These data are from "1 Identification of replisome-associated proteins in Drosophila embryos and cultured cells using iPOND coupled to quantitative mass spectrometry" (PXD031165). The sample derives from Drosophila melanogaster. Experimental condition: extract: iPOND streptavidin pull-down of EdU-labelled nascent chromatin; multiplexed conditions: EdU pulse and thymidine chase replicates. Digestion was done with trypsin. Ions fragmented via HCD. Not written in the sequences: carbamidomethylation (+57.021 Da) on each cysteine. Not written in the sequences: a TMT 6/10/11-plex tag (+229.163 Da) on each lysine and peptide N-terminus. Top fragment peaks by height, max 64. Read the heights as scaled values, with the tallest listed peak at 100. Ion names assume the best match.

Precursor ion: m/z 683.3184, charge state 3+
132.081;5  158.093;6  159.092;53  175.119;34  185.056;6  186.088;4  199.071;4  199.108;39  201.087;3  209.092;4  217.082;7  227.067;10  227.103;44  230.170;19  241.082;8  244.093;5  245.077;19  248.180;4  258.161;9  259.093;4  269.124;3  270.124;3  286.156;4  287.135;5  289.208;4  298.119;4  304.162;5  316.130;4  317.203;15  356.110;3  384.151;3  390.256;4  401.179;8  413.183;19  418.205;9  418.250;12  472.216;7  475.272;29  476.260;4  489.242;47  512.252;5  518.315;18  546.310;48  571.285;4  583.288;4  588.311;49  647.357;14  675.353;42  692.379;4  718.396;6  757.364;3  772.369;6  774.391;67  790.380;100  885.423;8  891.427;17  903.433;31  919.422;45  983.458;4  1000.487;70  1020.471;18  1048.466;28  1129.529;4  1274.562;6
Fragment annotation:
* 175.12 = y1 +R
* 304.16 = y2 +E
* 418.21 = y3 +N
* 489.24 = y4 +A
* 588.31 = y5 +V
* 774.39 = y6 +W
* 903.43 = y7 +E
* 1000.49 = y8 +P
* 1129.53 = y9 +E
* 317.20 = b1 +S
* 418.25 = b2 +T
* 475.27 = b3 +G
* 546.31 = b4 +A
* 675.35 = b5 +E
* 790.38 = b6 +D
* 919.42 = b7 +E
* 1048.47 = b8 +E
* 1274.56 = b10 +PE
* 158.09 = y1-NH3
* 287.14 = y2-NH3
* 401.18 = y3-NH3
* 472.22 = y4-NH3
* 571.29 = y5-NH3
* 757.36 = y6-NH3
* 885.42 = y7-H2O
* 983.46 = y8-NH3
* 772.37 = b6-H2O
* 289.21 = a1
* 390.26 = a2
* 518.32 = a4
* 647.36 = a5
* 891.43 = a7
* 1020.47 = a8
* 186.09 = internal AN
* 199.11 = internal EP-CO
* 201.09 = internal AE
* 209.09 = internal EP-H2O
* 217.08 = internal ED-CO
* 227.07 = internal ED-H2O
* 227.10 = internal EP
* 241.08 = internal EE-H2O
* 244.09 = internal NE
* 245.08 = internal ED
* 258.16 = internal WV-CO
* 259.09 = internal EE
* 286.16 = internal WV
* 298.12 = internal EW-H2O
* 316.13 = internal EW
* 413.18 = internal PEW
* 512.25 = internal PEWV
* 583.29 = internal PEWVA
* 159.09 = immonium W
* 230.17 = whole tag
Possible peptides: {"STGAEDEEPEWVANER": "secure"}
Monoisotopic mass: 2046.9333 Da | Mass error: +0.0 ppm | Explained intensity: 96% | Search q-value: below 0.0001 | Protein: Reticulocalbin-3 (scf, Q9W0H8) | Organism: Drosophila melanogaster | Measured neutral mass: 2046.933 Da | Order not fixed by the main ion series: none